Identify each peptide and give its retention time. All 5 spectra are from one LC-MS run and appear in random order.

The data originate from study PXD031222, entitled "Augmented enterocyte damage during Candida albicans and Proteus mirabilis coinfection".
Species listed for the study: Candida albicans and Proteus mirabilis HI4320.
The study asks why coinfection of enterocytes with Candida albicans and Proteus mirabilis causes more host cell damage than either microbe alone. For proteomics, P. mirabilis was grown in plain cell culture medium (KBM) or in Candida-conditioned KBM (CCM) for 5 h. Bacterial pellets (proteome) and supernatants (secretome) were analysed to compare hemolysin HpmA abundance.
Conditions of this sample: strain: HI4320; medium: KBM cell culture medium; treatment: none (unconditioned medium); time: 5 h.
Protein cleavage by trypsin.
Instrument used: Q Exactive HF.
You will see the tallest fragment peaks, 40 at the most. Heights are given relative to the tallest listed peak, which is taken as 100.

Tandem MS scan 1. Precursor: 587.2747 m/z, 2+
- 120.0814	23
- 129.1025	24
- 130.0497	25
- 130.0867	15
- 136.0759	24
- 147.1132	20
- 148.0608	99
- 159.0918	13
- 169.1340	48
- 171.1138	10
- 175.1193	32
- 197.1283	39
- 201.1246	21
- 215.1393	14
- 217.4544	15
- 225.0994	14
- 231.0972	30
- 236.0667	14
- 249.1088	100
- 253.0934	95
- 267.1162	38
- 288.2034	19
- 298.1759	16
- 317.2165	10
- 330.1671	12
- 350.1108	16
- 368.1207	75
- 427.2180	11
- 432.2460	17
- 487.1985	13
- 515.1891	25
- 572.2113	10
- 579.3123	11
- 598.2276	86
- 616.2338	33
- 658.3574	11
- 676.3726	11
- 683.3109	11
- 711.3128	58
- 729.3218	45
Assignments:
120.0814 → immonium F
130.0497 → y1-H2O
148.0608 → y1
169.1340 → internal PV-CO
197.1283 → internal PV
201.1246 → internal VT
215.1393 → internal TL
225.0994 → a2
231.0972 → y2-H2O
249.1088 → y2
253.0934 → b2
298.1759 → internal PVT
330.1671 → y3-H2O
350.1108 → b3-H2O
368.1207 → b3
427.2180 → y4-H2O
515.1891 → b4
598.2276 → b5-H2O
616.2338 → b5
711.3128 → b6-H2O
729.3218 → b6
Proposed peptide: DHDFTLPVTE
ID confidence: very high
Elution time: 92.6 minutes

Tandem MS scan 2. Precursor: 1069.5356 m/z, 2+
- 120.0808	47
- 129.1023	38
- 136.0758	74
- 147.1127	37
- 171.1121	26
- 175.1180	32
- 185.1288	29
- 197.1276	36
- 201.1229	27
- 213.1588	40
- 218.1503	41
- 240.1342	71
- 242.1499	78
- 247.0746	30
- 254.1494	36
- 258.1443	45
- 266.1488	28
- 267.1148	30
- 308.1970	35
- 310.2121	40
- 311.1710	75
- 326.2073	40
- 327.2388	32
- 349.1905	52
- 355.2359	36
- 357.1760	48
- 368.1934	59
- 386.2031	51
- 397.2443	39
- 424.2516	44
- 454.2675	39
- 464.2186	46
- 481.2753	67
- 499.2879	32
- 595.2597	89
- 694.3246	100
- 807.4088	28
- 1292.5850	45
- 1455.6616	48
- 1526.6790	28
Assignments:
129.1023 → y1-H2O
136.0758 → immonium Y
147.1127 → y1
171.1121 → internal GL
185.1288 → internal LA
201.1229 → y2-NH3
213.1588 → internal IV
218.1503 → y2
240.1342 → b3-H2O
242.1499 → internal LAG
247.0746 → internal MD
258.1443 → b3
311.1710 → b4-H2O
349.1905 → y3
355.2359 → internal LAGL
357.1760 → internal NEI
368.1934 → b5-H2O
386.2031 → b5
464.2186 → y4
481.2753 → b6-H2O
499.2879 → b6
595.2597 → y5
694.3246 → y6
807.4088 → y7
1292.5850 → y12
1455.6616 → y13
Proposed peptide: GSLAGLLAYGNANEIVMDMAK
ID confidence: very high
Elution time: 163.8 minutes

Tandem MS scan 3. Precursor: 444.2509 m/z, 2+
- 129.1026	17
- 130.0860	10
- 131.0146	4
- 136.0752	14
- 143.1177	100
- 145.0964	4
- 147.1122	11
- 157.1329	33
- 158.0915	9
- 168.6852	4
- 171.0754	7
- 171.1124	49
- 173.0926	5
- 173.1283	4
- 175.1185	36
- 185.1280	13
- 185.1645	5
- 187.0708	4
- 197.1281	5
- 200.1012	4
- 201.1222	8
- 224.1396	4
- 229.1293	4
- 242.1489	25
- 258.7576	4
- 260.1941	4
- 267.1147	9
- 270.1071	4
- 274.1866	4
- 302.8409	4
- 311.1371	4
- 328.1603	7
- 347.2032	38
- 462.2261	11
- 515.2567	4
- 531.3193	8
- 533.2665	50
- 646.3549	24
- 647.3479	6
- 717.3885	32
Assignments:
143.1177 → a2
145.0964 → internal TA-CO
157.1329 → internal IA-CO
158.0915 → y1-NH3
171.1124 → b2
173.0926 → internal TA
175.1185 → y1
185.1280 → internal IA
187.0708 → internal AD
224.1396 → b3-H2O
229.1293 → y2-NH3
242.1489 → b3
347.2032 → y3
462.2261 → y4
515.2567 → y5-H2O
533.2665 → y5
646.3549 → y6
717.3885 → y7
Proposed peptide: GIAIADTAR
ID confidence: very high
Elution time: 27.6 minutes

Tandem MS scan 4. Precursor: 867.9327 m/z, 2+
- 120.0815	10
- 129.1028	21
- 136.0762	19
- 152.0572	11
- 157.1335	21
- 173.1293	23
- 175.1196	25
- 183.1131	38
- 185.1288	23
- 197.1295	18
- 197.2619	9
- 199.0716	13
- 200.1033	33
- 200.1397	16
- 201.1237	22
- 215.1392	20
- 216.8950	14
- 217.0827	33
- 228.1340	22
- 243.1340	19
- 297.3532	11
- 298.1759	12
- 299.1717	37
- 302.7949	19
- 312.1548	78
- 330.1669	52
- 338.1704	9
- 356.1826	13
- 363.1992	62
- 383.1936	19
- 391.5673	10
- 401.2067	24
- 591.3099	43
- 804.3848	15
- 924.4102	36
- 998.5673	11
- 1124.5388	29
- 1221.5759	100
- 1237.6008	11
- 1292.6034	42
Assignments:
157.1335 → internal IA-CO
173.1293 → a2
175.1196 → y1
183.1131 → b2-H2O
185.1288 → internal IA
199.0716 → internal SE-H2O
201.1237 → b2
215.1392 → internal EI-CO
217.0827 → internal SE
243.1340 → internal EI
298.1759 → internal PSI
312.1548 → b3-H2O
330.1669 → b3
363.1992 → y3
401.2067 → internal SEIA
591.3099 → y5
924.4102 → y8
1221.5759 → y11
Proposed peptide: LSEIAPSISMDIDSTR
ID confidence: very high
Elution time: 120.3 minutes

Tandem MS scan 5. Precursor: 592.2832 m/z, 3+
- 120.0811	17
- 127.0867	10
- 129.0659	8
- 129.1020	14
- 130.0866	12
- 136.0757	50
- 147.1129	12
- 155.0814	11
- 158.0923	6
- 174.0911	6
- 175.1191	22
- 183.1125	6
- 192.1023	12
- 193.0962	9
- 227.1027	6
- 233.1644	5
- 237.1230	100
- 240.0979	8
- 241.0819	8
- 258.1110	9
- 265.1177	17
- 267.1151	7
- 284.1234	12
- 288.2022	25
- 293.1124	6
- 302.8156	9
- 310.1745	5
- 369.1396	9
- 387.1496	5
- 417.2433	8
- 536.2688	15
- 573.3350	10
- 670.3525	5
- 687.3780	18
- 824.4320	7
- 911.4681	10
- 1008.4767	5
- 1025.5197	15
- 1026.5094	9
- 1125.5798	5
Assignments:
136.0757 → immonium Y
158.0923 → y1-NH3
175.1191 → y1
237.1230 → a2
265.1177 → b2
288.2022 → y2
293.1124 → internal YE
369.1396 → internal EEQ-H2O
387.1496 → internal EEQ
417.2433 → y3
573.3350 → y5
670.3525 → y6-NH3
687.3780 → y6
824.4320 → y7
911.4681 → y8
1008.4767 → y9-NH3
1025.5197 → y9
Proposed peptide: TYEEQVNSHNGVEIR
ID confidence: very high
Elution time: 28.6 minutes